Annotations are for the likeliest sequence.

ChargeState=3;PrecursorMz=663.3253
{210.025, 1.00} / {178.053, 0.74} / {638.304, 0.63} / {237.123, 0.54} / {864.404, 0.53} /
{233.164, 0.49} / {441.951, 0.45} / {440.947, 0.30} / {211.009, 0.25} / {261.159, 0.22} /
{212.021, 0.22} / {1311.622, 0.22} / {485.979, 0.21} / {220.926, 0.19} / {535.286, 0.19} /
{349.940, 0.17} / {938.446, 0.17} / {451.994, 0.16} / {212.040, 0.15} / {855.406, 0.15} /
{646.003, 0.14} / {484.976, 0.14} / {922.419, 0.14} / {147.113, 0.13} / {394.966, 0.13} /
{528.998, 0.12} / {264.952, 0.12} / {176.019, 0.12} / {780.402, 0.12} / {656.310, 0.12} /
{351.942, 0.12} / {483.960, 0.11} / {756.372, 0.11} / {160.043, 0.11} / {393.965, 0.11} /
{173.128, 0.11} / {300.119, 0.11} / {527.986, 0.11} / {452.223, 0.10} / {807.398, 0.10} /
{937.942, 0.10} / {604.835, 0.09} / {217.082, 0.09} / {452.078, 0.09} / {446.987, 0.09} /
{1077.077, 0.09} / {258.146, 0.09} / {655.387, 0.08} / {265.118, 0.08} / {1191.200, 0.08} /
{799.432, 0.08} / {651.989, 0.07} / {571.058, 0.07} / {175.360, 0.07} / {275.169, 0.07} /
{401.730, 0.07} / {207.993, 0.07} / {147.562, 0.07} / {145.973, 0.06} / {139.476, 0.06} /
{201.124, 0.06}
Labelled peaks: 147.11 = y1; 275.17 = y2; 535.29 = y4; 807.40 = y7; 922.42 = y8; 1311.62 = y12; 656.31 = y12(2+); 756.37 = y14(2+); 864.40 = y16(2+); 937.94 = y17(2+); 261.16 = b2; 938.45 = b9; 258.15 = y2-17; 855.41 = y16-18(2+); 233.16 = a2
Best candidate: LFSETVSSSKDSANPYQK
Certainty: very strong, 99%
Modified residues: none
Formula: C86H134N22O32
Precursor mass error: +0.3 ppm
Backbone bonds with an ion: 10 of 17
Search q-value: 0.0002

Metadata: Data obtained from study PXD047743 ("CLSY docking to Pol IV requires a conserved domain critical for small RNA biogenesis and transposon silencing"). Species: Arabidopsis thaliana. The sample: material: flowers, immunoprecipitated. The sample was digested using trypsin. These spectra were measured on Q Exactive.